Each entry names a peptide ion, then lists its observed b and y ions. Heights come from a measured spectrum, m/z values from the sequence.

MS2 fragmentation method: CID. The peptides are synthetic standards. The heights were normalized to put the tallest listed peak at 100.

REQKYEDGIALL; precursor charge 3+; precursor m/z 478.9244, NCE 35
- 652.336 (100) [b11^2+];
- 595.794 (23) [b10^2+];
- 560.275 (2) [b9^2+];
- 245.186 (2) [y2];
- 316.223 (1) [y3];
- 414.210 (1) [b3];
- 429.307 (1) [y4];
- 286.151 (1) [b2];
- 730.398 (1) [y7];
- 601.356 (1) [y6];
- 503.733 (1) [b8^2+];
- 542.305 (1) [b4];
- 834.410 (1) [b6];
- 575.311 (1) [y10^2+];
- 705.368 (1) [b5];
- 486.329 (1) [y5];
- 1190.580 (1) [b10];
- 949.437 (1) [b7];
- 893.461 (1) [y8];
- 353.188 (1) [b5^2+];
- 511.282 (1) [y9^2+];
- 1119.543 (1) [b9]

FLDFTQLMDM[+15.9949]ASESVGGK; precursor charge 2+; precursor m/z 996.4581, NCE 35
- 1127.471 (100) [y11];
- 1240.555 (66) [y12];
- 734.368 (31) [y8];
- 663.331 (31) [y7];
- 881.403 (27) [y9];
- 865.445 (27) [b7];
- 1368.613 (27) [y13];
- 447.256 (26) [y5];
- 1469.661 (22) [y14];
- 866.382 (16) [y16^2+];
- 1329.585 (15) [b11];
- 1545.660 (15) [b13];
- 1731.756 (14) [y16];
- 1731.760 (14) [b15];
- 752.361 (14) [b6];
- 735.334 (12) [y14^2+];
- 576.299 (12) [y6];
- 1111.513 (11) [b9];
- 1258.548 (10) [b10];
- 376.187 (8) [b3];
- 624.303 (7) [b5];
- 1416.617 (7) [b12];
- 360.224 (7) [y4];
- 922.924 (5) [y17^2+];
- 1632.692 (5) [b14];
- 1616.729 (4) [y15];
- 523.255 (4) [b4];
- 1788.782 (3) [b16];
- 684.810 (3) [y13^2+];
- 1845.803 (2) [b17];
- 620.781 (1) [y12^2+];
- 441.205 (1) [y9^2+];
- 498.719 (1) [y10^2+];
- 996.430 (1) [y10];
- 996.486 (1) [b8];
- 1844.840 (1) [y17];
- 564.239 (1) [y11^2+]

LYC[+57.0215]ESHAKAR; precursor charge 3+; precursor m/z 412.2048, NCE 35
- 479.730 (100) [y8^2+];
- 561.261 (19) [y9^2+];
- 277.155 (9) [b2];
- 399.714 (8) [y7^2+];
- 374.251 (6) [y3];
- 335.193 (4) [y6^2+];
- 395.663 (3) [b6^2+];
- 530.748 (3) [b9^2+];
- 431.182 (2) [b7^2+];
- 291.677 (2) [y5^2+];
- 566.228 (2) [b4];
- 495.229 (2) [b8^2+];
- 175.119 (1) [y1];
- 445.288 (1) [y4];
- 437.185 (1) [b3];
- 669.379 (1) [y6];
- 246.156 (1) [y2];
- 582.347 (1) [y5];
- 790.319 (1) [b6];
- 653.260 (1) [b5];
- 223.148 (1) [y4^2+];
- 958.452 (1) [y8];
- 861.356 (1) [b7];
- 798.422 (1) [y7]

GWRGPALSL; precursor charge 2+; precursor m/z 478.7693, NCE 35
- 413.222 (100) [b8^2+];
- 738.405 (62) [b7];
- 219.134 (34) [y2];
- 400.209 (14) [b3];
- 825.437 (14) [b8];
- 625.320 (12) [b6];
- 713.430 (7) [y7];
- 369.706 (6) [b7^2+];
- 332.218 (5) [y3];
- 557.329 (5) [y6];
- 244.108 (5) [b2];
- 450.259 (3) [y8^2+];
- 457.231 (3) [b4];
- 357.219 (2) [y7^2+];
- 500.308 (1) [y5];
- 554.283 (1) [b5];
- 313.164 (1) [b6^2+];
- 229.119 (1) [b4^2+];
- 899.510 (1) [y8]

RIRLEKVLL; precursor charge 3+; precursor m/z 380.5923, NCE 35
- 504.837 (100) [b8^2+];
- 448.295 (19) [b7^2+];
- 398.761 (12) [b6^2+];
- 132.102 (6) [y1];
- 245.186 (4) [y2];
- 334.714 (4) [b5^2+];
- 213.650 (2) [b3^2+];
- 270.192 (1) [b2];
- 426.294 (1) [b3];
- 472.349 (1) [y4];
- 435.792 (1) [y7^2+];
- 668.420 (1) [b5];
- 357.742 (1) [y6^2+];
- 601.392 (1) [y5];
- 714.476 (1) [y6];
- 539.378 (1) [b4];
- 796.515 (1) [b6];
- 895.584 (1) [b7];
- 870.577 (1) [y7];
- 236.678 (1) [y4^2+]

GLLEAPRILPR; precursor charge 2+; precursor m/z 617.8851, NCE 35
- 411.769 (100) [y7^2+];
- 963.599 (27) [b9];
- 498.340 (12) [y4];
- 589.374 (12) [y10^2+];
- 532.832 (11) [y9^2+];
- 272.172 (11) [y2];
- 376.250 (10) [y6^2+];
- 385.256 (9) [y3];
- 1060.651 (8) [b10];
- 822.531 (8) [y7];
- 751.494 (7) [y6];
- 476.290 (7) [y8^2+];
- 737.430 (7) [b7];
- 850.515 (6) [b8];
- 284.197 (5) [b3];
- 413.239 (4) [b4];
- 581.329 (3) [b6];
- 951.573 (3) [y8];
- 484.277 (2) [b5];
- 327.724 (2) [y5^2+];
- 175.119 (2) [y1];
- 482.303 (2) [b9^2+];
- 425.761 (1) [b8^2+];
- 369.219 (1) [b7^2+];
- 1064.657 (1) [y9];
- 654.441 (1) [y5]